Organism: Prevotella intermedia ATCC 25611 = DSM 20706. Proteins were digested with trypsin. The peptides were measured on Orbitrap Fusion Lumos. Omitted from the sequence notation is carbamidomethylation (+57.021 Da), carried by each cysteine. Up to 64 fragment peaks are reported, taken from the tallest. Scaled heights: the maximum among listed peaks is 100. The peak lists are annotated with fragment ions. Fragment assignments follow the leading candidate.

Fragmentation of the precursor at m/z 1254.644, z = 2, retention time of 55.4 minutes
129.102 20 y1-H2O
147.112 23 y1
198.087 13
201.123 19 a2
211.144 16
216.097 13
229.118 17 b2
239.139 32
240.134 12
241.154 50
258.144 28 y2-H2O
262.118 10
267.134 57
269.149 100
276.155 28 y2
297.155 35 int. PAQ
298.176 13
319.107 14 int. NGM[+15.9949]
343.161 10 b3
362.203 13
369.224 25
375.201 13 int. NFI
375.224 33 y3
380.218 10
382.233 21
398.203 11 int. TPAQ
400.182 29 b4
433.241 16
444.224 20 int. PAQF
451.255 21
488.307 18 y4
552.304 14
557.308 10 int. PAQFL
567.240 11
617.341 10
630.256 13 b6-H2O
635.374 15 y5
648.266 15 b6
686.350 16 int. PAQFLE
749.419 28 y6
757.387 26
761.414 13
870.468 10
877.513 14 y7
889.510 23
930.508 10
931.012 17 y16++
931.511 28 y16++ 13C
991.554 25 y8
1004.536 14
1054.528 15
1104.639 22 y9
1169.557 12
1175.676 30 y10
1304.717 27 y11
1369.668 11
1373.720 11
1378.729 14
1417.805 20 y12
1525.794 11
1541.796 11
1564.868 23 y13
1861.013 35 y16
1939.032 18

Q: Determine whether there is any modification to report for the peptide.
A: Yes. What should be reported: oxidation on M5.

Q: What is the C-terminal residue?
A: Residue: lysine (K).

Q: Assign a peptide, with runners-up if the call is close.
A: {"DLNGM[+15.9949]TPAQFLEALNKNFIVEK": "secure, 99%"}

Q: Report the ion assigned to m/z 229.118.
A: m/z 229.118: b2, the first 2 residues (DL), charge 1+.

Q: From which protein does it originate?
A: DUF1015 domain-containing protein (CTM62_02790, A0A2D3L5B7), residues 262 to 283; it is shared, with other genes numbering 8.